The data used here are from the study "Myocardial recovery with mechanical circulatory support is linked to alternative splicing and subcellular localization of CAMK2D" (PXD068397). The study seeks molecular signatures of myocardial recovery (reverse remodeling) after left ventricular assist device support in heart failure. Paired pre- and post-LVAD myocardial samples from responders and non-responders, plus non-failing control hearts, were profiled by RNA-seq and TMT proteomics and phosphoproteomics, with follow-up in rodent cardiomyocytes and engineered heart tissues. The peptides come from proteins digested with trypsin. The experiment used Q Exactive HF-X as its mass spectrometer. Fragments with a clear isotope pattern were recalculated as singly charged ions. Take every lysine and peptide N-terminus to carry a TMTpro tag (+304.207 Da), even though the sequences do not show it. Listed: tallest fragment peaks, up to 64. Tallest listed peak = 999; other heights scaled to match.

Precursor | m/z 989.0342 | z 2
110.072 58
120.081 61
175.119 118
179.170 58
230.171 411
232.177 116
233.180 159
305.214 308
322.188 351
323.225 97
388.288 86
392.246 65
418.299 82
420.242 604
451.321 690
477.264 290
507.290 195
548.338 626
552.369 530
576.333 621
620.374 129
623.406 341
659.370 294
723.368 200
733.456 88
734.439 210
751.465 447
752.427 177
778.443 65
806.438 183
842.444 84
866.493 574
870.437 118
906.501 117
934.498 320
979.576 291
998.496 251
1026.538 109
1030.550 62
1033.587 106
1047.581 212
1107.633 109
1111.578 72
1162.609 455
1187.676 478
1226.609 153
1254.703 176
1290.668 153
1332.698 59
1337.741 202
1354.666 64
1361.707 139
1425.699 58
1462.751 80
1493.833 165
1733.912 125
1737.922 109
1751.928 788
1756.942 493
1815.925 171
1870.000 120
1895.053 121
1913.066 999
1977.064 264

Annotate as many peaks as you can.
120.081 is Imm-F; 305.214 is whole tag; 392.246 is a1; 420.242 is b1; 451.321 is y1; 477.264 is b2; 548.338 is a3; 552.369 is y2; 576.333 is b3; 623.406 is y3; 659.370 is b4-CH4SO; 723.368 is b4; 733.456 is y4-H2O; 734.439 is y4-NH3; 751.465 is y4; 806.438 is b5-CH4SO; 842.444 is a5; 866.493 is y5; 870.437 is b5; 934.498 is b6-CH4SO; 979.576 is y6; 998.496 is b6; 1047.581 is b7-CH4SO; 1107.633 is y7; 1111.578 is b7; 1162.609 is b8-CH4SO; 1226.609 is b8; 1254.703 is y8; 1290.668 is b9-CH4SO; 1337.741 is y9-CH4SO; 1354.666 is b9; 1361.707 is b10-CH4SO; 1425.699 is b10; 1462.751 is b11-CH4SO; 1493.833 is y11-CH4SO; 1977.064 is precursor

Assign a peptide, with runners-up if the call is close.
DGVM(ox)FQIDQATK [0.99]

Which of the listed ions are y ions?
y1, y2, y3, y4, y5, y6, y7 and y8.